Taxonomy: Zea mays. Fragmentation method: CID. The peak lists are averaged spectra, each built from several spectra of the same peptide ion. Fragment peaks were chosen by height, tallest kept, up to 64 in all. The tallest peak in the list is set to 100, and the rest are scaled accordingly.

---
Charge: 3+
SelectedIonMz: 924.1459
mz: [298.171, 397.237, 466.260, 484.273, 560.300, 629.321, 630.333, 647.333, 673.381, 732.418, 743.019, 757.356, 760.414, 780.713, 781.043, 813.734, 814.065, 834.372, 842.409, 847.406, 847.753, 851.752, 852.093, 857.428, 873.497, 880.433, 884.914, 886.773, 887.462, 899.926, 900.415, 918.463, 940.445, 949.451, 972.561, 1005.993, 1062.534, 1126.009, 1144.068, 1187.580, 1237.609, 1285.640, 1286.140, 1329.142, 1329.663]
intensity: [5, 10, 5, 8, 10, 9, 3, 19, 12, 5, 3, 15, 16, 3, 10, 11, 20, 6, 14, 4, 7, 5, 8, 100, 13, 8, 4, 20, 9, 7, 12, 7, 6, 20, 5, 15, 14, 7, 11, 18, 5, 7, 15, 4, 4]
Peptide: ISPVSYLLVDGIPHEDHMNHTALVL (fairly confident)
Mods: none | Formula: C125H196N32O37S | Theoretical neutral mass: 2769.4160 Da | Explained intensity: 75% | Order not shown by the fragments: G11-I12, P13-L25
Assignments: 298.171 -> b3, 397.237 -> b4, 466.260 -> b5-H2O, 484.273 -> b5, 560.300 -> internal-PVSYL, 629.321 -> b6-H2O, 630.333 -> b6-H2O M+1, 647.333 -> b6, 673.381 -> internal-PVSYLL, 732.418 -> a7, 757.356 -> y13++, 760.414 -> b7, 842.409 -> y15++, 857.428 -> y23+++, 873.497 -> b8, 899.926 -> y16++, 900.415 -> y16++ M+1, 918.463 -> precursor-NH3+++, 940.445 -> y17-H2O++, 949.451 -> y17++, 972.561 -> b9, 1005.993 -> y18++, 1062.534 -> y19++, 1144.068 -> y20++, 1187.580 -> y21++, 1285.640 -> y23++, 1286.140 -> y23++ M+1, 1329.142 -> y24++, 1329.663 -> y24++ M+1